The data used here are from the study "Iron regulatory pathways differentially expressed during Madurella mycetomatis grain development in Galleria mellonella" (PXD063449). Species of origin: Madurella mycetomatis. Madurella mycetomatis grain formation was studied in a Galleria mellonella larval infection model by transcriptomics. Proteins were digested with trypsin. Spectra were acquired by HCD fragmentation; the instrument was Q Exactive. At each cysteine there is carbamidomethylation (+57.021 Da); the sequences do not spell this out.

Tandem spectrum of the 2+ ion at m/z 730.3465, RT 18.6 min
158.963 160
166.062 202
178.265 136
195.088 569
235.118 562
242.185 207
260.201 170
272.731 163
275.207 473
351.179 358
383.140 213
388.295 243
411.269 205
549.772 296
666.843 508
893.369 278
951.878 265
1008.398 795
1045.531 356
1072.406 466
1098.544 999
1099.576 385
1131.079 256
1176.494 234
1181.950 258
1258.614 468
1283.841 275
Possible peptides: {"HGGVDAM[Oxidation]SADDLKK": "90%"}
Elemental formula: C59H98N18O23S; Mass error: +0.8 ppm; Bonds covered: 4 of 13; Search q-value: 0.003; Protein: Ribosomal protein (MMYC01_210584, A0A175VN17); Observed mass: 1458.678 Da; Stretches of unproven order: H1-G2, G3-V4, D5-D11
Peak annotations: 275.207: y2; 388.295: y3; 195.088: b2; 351.179: b4; 1072.406: b11